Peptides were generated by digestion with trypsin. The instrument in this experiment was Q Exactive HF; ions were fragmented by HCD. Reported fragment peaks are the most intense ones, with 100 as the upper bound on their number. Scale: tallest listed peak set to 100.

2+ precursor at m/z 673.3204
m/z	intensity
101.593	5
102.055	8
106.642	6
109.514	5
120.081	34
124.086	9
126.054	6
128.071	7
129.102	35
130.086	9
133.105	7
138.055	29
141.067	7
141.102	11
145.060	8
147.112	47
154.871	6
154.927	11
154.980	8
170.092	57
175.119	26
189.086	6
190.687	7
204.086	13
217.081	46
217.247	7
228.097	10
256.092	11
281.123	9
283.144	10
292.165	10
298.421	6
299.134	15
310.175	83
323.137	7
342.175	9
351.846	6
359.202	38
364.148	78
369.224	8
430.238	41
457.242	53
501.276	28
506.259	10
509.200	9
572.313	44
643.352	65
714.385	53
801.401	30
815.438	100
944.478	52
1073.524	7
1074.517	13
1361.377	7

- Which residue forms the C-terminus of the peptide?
  Residue: arginine (R).

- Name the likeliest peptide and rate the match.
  {"GAGSEETAAAAAPSR": "secure"}

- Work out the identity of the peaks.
  immonium E 102.055 | y1 175.119 | y3-NH3 342.175 | y3 359.202 | y4 430.238 | y5 501.276 | y6 572.313 | y7 643.352 | y8 714.385 | y9 815.438 | y10 944.478 | y11 1073.524

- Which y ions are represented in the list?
  y1, y3, y4, y5, y6, y7, y8, y9, y10 and y11.

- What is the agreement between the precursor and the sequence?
  Theory gives m/z 673.3208; the error is then -0.5 ppm.

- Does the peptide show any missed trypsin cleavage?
  There are none.